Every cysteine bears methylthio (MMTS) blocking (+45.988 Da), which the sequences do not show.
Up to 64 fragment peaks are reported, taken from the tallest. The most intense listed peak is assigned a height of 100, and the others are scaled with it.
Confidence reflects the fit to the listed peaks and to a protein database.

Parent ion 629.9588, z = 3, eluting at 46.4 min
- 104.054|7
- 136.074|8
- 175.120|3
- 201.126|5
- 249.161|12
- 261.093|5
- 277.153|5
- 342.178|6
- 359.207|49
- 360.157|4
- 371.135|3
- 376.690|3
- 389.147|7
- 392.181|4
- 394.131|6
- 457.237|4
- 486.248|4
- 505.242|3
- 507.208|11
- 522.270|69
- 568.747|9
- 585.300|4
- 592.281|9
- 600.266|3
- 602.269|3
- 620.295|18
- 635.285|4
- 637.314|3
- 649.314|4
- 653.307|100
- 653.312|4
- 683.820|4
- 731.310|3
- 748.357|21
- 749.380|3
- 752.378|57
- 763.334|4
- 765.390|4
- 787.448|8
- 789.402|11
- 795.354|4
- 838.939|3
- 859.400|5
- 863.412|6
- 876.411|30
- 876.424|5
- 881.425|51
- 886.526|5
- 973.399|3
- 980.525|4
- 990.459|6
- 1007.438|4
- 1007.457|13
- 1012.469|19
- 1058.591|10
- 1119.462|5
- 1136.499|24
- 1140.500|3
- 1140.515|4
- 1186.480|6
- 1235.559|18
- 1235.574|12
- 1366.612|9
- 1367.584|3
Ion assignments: 653.307 = y5+ | 522.270 = y4+ | 752.378 = y6+ | 881.425 = y7+ | 359.207 = y3+ | 876.411 = b7+ | 1136.499 = b9+ | 748.357 = b6+ | 1012.469 = y8+ | 1235.559 = b10+ | 620.295 = b5+ | 1007.457 = b8+ | 249.161 = a2+ | 507.208 = b4+ | 1366.612 = b11+ | 136.074 = immonium Y | 389.147 = internal QME | 104.054 = immonium M | 342.178 = y3-NH3+ | 863.412 = y7-H2O+ | 394.131 = internal YDD | 859.400 = b7-NH3+ | 261.093 = internal ME | 277.153 = b2+ | 1119.462 = b9-NH3+ | 360.157 = internal MEV | 392.181 = b3+ | 635.285 = y5-H2O+ | 1140.515 = y9+ | 371.135 = internal QME-H2O | 175.120 = y1+ | 602.269 = b5-H2O+ | 376.690 = y6++ | 505.242 = y4-NH3+ | 731.310 = b6-NH3+
Putative peptide: LYDDLQQMEVMYPSR (99%)
Mods: none; Monoisotopic mass: 1886.8543 Da; Precursor error: +0.2 ppm; Protein match: Uncharacterized protein (Tb10.26.0240, Q389H5); Taxon: Trypanosoma brucei; Residues whose order the peaks leave open: L1-Y2, P13-S14

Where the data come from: Sample from Trypanosoma brucei. Sample conditions: genotype: PIH1D1 RNAi knockdown. Proteins were digested with trypsin. Instrument used: TripleTOF 5600.